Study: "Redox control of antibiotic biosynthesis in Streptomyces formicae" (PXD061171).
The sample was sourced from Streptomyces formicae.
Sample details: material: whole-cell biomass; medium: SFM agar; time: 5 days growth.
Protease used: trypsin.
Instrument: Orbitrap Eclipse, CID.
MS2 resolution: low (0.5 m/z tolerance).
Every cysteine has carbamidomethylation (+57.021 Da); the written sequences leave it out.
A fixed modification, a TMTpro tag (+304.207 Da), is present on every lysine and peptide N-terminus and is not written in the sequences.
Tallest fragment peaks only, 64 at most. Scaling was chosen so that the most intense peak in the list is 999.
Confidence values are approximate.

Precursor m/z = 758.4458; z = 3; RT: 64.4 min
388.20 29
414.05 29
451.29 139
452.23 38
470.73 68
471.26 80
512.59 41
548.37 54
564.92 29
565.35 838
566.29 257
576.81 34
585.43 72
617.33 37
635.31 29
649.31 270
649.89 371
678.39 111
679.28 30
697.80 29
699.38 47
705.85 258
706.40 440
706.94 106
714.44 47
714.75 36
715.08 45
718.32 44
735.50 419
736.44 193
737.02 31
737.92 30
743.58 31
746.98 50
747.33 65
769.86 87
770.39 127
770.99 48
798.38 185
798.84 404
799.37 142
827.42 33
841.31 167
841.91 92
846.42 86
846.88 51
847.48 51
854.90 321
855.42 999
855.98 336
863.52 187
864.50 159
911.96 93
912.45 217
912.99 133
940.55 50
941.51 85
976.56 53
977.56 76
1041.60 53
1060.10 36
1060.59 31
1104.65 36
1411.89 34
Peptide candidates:
1. HSAVQITQQLQGINK (0.99)
PTMs: only the fixed ones
Share of listed intensity explained: 57%
Bond coverage: 11 of 14
Protein match: histidine kinase (KY5_5722c, A0A291QG21)
Location: 205-219
Neutral mass: 2272.316 Da
Stretches of unproven order: H1-V4
Assigned peaks:
451.29,y1
452.23,y1 isotope
470.73,b6^2
548.37,y2-17
565.35,y2
566.29,y2 isotope
585.43,b8^2
649.31,b9^2
678.39,y3
679.28,y3 isotope
699.38,b4
706.40,b10^2
735.50,y4
736.44,y4 isotope
770.39,b11^2
798.84,b12^2
827.42,b5
855.42,b13^2
863.52,y5
911.96,b14^2
940.55,b6
976.56,y6
1041.60,b7
1104.65,y7